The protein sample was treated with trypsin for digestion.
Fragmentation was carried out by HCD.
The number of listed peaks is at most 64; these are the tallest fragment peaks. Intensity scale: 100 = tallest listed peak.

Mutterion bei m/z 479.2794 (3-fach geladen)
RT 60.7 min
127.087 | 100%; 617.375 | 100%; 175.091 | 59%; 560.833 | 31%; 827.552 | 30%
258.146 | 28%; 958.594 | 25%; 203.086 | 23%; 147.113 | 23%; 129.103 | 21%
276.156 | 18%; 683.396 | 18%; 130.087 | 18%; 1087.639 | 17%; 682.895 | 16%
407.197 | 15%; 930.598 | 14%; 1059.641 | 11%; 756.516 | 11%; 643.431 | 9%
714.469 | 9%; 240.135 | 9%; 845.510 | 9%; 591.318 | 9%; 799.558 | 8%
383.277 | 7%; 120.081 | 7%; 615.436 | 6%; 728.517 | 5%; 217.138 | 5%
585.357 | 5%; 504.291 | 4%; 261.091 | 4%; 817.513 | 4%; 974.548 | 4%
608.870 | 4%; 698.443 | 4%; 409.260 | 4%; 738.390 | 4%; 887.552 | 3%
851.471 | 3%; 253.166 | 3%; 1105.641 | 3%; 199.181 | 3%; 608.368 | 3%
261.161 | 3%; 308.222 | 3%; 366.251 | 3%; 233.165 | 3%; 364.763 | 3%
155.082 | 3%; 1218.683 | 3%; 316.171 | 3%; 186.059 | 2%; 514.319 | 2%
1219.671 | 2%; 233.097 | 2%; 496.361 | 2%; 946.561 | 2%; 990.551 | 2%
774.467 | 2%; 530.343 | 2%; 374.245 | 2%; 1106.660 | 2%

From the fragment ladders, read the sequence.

The precursor, m/z 479.2794 with charge state 3+, has neutral mass 1434.816 Da.

Take water plus a proton (19.018) as the start and read the y series from the C-terminus:
y1 147.113: +128.095 = K
y2 276.156: +129.043 = E
y3 407.197: +131.041 = M
y5 591.318: +184.121 = possibly A + L/I
y6 738.390: +147.072 = F
y7 851.471: +113.081 = L/I
What is left from the last y ion to MH+: 584.35 = a stretch that the mass alone does not identify

b ladder from the N-terminus, baseline proton = 1.007:
b2 203.086: +202.079 = possibly A + M, or D + S, or T + T
b3 316.171: +113.085 = L/I
b5 585.357: +269.186 = possibly L/I + R
b6 698.443: +113.086 = L/I
b7 845.510: +147.067 = F
b8 958.594: +113.084 = L/I

The complement of y 407.197 lies 71.04 from b 958.594: A

These singly charged ions give only part of the sequence: (202.079 Da)L(269.186 Da)LFLAMEK. Mass does not tell L from I, so L stands for either.

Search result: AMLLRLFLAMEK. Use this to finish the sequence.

AM accounts for the 202.079 gap (calc. 202.078).
LR accounts for the 269.186 gap (calc. 269.185).
The peptide's calculated mass is 1434.809 Da.

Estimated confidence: 99%
Peak annotations:
y(10)²⁺: 617.375
a(2): 175.091
y(9)²⁺: 560.833
y(2)-H2O: 258.146
b(8): 958.594
b(2): 203.086
y(1): 147.113
y(1)-H2O: 129.103
y(2): 276.156
y(11)²⁺ isotope: 683.396
y(1)-NH3: 130.087
y(11)²⁺: 682.895
y(3): 407.197
a(8): 930.598
b(7): 845.510
y(5): 591.318
internal LLR: 383.277
imm(F): 120.081
b(5): 585.357
y(8)²⁺: 504.291
internal ME: 261.091
a(7): 817.513
y(10)-H2O²⁺ isotope: 608.870
b(6): 698.443
y(6): 738.390
y(7): 851.471
y(10)-H2O²⁺: 608.368
internal LF: 261.161
internal LF-CO: 233.165
b(3): 316.171
internal MLLR: 514.319
internal ME-CO: 233.097
internal LLRL: 496.361
y(8)-NH3: 990.551
internal LRLF: 530.343
internal LFL: 374.245